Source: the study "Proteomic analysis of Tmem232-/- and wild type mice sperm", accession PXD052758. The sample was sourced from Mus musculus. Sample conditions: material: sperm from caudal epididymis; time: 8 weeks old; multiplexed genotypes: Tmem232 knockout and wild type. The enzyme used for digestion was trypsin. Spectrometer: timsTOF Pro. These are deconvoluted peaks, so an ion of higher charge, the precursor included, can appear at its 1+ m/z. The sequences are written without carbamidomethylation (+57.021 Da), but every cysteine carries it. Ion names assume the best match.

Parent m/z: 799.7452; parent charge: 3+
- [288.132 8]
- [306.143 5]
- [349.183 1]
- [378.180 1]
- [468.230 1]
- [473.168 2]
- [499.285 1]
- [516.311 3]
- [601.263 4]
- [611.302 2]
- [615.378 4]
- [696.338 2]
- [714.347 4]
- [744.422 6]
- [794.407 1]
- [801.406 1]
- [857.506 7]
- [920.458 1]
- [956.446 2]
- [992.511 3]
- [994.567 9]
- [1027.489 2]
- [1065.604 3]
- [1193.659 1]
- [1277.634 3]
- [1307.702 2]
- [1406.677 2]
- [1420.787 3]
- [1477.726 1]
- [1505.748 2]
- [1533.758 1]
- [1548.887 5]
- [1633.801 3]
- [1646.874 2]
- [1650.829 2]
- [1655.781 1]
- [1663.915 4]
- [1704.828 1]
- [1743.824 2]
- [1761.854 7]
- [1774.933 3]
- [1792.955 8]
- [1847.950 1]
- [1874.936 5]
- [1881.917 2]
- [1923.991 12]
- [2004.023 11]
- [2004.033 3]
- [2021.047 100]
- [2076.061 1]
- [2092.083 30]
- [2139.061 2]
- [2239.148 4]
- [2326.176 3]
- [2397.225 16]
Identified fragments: 288.132 -> b3-H2O; 306.143 -> b3; 473.168 -> int. PMED; 499.285 -> y4-NH3; 516.311 -> y4; 601.263 -> int. PMEDK; 615.378 -> y5; 714.347 -> int. PMEDKL; 744.422 -> y6; 857.506 -> y7; 994.567 -> y8; 1065.604 -> y9; 1193.659 -> y10; 1307.702 -> y11; 1420.787 -> y12; 1548.887 -> y13; 1646.874 -> y14-NH3; 1663.915 -> y14; 1774.933 -> y15-H2O; 1792.955 -> y15; 1881.917 -> b17; 1923.991 -> y16; 2004.023 -> y17-NH3; 2021.047 -> y17; 2092.083 -> y18; 2239.148 -> y19; 2326.176 -> y20; 2397.225 -> precursor
Best match: ASFAPMEDKLNQAHLEVQQLK
Probability correct: 99%
Modified residues: none
Precursor mass error: -0.9 ppm
Explained intensity: 83%
Backbone bonds with an ion: 17 of 20
Residues whose order the peaks leave open: Q18-K21